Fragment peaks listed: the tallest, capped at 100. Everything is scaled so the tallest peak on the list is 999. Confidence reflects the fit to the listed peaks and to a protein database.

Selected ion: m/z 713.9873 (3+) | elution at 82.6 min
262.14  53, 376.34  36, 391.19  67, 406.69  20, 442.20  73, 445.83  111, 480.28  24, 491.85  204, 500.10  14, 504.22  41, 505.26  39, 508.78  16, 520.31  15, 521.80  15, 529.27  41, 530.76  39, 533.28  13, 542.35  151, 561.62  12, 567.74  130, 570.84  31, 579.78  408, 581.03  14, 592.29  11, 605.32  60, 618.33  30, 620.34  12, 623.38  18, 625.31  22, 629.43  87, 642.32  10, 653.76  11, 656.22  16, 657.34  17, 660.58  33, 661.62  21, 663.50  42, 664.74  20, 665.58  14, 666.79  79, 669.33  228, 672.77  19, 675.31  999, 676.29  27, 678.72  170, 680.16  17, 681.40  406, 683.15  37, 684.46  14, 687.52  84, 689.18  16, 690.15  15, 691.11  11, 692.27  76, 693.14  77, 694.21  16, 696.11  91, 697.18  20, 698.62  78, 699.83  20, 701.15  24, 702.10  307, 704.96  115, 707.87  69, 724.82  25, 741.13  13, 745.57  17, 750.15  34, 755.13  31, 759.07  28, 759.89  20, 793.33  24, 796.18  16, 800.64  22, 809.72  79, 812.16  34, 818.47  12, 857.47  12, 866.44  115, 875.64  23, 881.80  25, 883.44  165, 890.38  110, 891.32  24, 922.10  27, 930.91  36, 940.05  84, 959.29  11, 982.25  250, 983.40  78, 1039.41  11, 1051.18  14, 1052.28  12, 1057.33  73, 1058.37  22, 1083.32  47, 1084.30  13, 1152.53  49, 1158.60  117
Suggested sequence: (tmt)-DC(cam)SYGAVTS(ph)PTSTLESR (near certain)
PTMs: a TMT 6/10/11-plex tag on the N-terminus, carbamidomethylation on C2 and phosphorylation on S9; Chemical formula: C82[13C]4H140N22[15N]O36PS; Precursor error: +0.3 ppm; Share of listed intensity explained: 58%; Bonds covered: 10 of 16; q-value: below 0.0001; Protein's organism: Mus musculus; Measured neutral mass: 2138.940 Da; Residues the ladder does not order: D1-A6, S16-R17
Peak annotations: 262.14 is y2, 391.19 is y3, 445.83 is y8++, 480.28 is y9-H3PO4++, 491.85 is b7++, 504.22 is y4, 529.27 is y9++, 530.76 is y10-H3PO4++, 542.35 is b8++, 579.78 is y10++, 605.32 is y5, 625.31 is b10-H3PO4++, 629.43 is y11++, 675.31 is y6-NH3, 676.29 is y6-NH3 isotope, 681.40 is precursor-H3PO4+++, 692.27 is y6, 724.82 is b11++, 793.33 is y7, 866.44 is b14-H2O++ or b6-NH3, 883.44 is b6, 890.38 is y8, 891.32 is y8 isotope, 940.05 is b15++, 982.25 is b7, 1057.33 is y9, 1058.37 is y9 isotope, 1152.53 is b9-H3PO4, 1158.60 is y10

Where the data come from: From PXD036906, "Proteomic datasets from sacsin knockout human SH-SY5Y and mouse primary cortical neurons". Origin (species): Mus musculus. The protease used was trypsin. Fragmentation method: CID. Fragment m/z values are accurate only to about 0.5.